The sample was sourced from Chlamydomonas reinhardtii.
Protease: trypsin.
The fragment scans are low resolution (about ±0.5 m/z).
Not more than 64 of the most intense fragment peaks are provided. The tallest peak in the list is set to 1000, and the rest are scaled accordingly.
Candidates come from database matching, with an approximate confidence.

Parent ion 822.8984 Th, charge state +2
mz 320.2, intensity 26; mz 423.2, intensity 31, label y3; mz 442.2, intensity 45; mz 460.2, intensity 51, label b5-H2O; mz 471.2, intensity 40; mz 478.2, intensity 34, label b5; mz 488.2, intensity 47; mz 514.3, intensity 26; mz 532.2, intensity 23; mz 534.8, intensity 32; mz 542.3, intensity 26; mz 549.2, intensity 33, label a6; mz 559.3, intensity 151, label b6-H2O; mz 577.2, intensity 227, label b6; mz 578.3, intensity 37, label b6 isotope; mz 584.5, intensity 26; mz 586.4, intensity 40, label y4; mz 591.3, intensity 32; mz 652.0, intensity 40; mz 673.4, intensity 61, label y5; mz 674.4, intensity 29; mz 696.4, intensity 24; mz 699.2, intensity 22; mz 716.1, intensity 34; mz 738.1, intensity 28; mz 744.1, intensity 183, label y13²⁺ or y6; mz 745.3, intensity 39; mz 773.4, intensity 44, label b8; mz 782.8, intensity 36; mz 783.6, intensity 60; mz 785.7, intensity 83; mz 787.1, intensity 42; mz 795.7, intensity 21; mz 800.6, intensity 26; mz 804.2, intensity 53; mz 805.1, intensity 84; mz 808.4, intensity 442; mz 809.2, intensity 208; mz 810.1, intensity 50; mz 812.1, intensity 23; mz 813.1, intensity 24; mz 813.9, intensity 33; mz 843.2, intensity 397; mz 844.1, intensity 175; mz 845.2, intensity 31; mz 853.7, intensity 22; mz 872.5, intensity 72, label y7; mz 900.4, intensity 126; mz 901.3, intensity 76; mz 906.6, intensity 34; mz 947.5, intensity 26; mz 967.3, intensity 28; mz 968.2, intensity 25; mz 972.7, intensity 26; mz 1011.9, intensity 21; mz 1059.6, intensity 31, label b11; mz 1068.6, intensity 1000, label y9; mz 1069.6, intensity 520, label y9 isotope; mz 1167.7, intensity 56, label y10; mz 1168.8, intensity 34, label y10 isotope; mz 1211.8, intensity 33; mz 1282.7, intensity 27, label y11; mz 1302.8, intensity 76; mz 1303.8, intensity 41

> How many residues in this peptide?
It contains 15 residues.

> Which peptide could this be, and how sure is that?
ASFGDVPVQASYTFR
ID confidence: near certain

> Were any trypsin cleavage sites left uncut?
No site was missed.

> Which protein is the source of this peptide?
Pherophorin domain-containing protein (CHLRE_11g468800v5, A0A2K3D874), residues 209 to 223.